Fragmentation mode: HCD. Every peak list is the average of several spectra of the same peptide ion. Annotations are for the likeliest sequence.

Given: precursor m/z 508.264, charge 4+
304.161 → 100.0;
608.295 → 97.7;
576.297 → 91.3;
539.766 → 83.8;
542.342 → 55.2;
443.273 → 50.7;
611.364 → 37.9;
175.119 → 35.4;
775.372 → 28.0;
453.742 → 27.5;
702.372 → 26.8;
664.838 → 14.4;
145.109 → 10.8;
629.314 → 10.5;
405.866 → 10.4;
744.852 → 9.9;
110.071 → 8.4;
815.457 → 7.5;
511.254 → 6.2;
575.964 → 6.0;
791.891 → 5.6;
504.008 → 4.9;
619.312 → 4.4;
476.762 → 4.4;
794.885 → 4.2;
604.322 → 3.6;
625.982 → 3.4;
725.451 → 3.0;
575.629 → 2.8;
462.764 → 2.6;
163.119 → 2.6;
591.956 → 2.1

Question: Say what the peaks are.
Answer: y2+ 304.16; y9++ 608.30; b13+++ 576.30; y8++ 539.77; b4+ 542.34; b3+ 443.27; y1+ 175.12; y6++ 453.74; b5+ 702.37; y10++ 664.84; cleaved tag 145.11; y9+++ 405.87; y11++ 744.85; immonium H 110.07; b6+ 815.46; y7++ 511.25; precursor-NH3++++ 504.01; b14+++ 619.31; b7++ 476.76

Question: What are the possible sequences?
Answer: [+144.1021]-LNAVC[+57.0215]IHGDK[+144.1021]SQDER
Confidence in the match: very strong, 99%

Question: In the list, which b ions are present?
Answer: b3, b4, b5, b6, b7, b13 and b14.

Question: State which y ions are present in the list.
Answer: y1, y2, y6, y7, y8, y9, y10 and y11.

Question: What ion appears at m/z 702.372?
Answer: For m/z 702.372, the assignment is b5+: the first 5 residues (LNAVC), charge 1+.